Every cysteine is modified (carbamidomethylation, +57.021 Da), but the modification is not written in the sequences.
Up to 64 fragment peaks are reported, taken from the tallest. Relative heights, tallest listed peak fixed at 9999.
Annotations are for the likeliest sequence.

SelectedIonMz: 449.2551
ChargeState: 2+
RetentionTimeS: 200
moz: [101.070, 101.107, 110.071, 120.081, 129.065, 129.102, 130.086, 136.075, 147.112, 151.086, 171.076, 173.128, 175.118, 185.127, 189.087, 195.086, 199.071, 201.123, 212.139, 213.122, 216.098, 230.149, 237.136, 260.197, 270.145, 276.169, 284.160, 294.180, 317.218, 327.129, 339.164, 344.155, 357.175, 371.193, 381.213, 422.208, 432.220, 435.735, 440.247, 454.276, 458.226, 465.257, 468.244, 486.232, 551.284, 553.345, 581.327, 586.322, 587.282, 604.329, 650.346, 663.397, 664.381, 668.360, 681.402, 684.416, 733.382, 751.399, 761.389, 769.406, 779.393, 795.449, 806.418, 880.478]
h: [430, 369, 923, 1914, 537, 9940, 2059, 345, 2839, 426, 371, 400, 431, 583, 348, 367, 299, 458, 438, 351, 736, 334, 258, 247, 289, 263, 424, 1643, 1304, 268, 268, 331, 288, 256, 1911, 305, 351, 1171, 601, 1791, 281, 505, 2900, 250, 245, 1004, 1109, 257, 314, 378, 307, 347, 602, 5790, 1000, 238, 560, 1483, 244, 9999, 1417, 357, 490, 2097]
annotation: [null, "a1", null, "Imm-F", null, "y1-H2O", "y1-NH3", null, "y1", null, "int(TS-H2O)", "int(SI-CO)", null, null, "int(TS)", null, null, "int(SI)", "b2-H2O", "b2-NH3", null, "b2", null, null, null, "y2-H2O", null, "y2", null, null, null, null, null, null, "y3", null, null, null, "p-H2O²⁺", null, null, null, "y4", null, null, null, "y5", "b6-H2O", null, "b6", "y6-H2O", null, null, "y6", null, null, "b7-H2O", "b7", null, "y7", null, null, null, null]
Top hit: KTSISSFK [99%]
PTMs: none
Calculated mass: 896.4967 Da
Backbone bonds with an ion: 7 of 7
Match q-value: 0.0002
Measured neutral mass: 896.496 Da
Order not shown by the fragments: none

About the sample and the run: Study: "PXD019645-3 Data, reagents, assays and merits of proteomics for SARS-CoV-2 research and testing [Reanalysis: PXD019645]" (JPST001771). The proteins had been digested by trypsin. Instrument for these spectra: Orbitrap Fusion Lumos.